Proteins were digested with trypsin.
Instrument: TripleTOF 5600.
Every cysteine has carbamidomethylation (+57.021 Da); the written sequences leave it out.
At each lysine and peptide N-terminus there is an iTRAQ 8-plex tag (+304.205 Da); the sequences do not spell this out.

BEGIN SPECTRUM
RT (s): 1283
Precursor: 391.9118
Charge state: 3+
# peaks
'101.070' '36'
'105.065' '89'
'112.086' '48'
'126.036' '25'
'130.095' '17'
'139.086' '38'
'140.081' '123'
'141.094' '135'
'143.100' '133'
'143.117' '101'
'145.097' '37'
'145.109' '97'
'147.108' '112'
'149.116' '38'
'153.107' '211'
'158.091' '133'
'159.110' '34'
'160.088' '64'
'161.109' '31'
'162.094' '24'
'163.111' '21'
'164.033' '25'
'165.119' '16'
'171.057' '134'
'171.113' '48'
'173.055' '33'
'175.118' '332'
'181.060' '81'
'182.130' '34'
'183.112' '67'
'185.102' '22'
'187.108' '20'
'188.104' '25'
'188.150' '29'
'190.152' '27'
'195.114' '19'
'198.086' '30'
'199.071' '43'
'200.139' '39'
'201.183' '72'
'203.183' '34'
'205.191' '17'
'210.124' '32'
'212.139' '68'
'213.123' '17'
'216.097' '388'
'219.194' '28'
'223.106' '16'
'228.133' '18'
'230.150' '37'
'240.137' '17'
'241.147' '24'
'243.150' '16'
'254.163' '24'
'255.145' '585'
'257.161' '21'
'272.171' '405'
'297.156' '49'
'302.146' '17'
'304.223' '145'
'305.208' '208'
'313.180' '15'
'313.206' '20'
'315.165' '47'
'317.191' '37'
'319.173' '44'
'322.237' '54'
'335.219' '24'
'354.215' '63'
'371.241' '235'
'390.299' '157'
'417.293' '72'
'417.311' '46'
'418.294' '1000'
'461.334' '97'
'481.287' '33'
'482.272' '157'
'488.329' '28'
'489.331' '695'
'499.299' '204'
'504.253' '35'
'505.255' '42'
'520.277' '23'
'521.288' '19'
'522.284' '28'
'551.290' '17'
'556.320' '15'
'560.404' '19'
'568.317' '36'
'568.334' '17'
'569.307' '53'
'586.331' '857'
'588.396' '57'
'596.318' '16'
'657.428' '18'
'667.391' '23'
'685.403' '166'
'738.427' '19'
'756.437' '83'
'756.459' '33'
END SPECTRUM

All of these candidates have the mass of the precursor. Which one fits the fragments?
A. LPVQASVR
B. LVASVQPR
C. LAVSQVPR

Option C.

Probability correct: 99%
Peak labels:
- 101.070: immonium Q
- 112.086: immonium R-NH3
- 143.117: internal AV-CO
- 158.091: y1-NH3
- 171.113: internal AV
- 175.118: y1
- 187.108: internal VS
- 188.104: internal SQ-CO
- 198.086: internal SQ-H2O
- 200.139: internal QV-CO
- 216.097: internal SQ
- 228.133: internal QV
- 254.163: y2-H2O
- 255.145: y2-NH3
- 272.171: y2
- 297.156: internal VSQ-H2O
- 315.165: internal VSQ
- 354.215: y3-NH3
- 371.241: y3
- 390.299: a1
- 418.294: b1
- 461.334: a2
- 481.287: y4-H2O
- 482.272: y4-NH3
- 489.331: b2
- 499.299: y4
- 560.404: a3
- 568.317: y5-H2O
- 569.307: y5-NH3
- 586.331: y5
- 588.396: b3
- 657.428: b4-H2O
- 667.391: y6-H2O
- 685.403: y6
- 738.427: y7-H2O
- 756.437: y7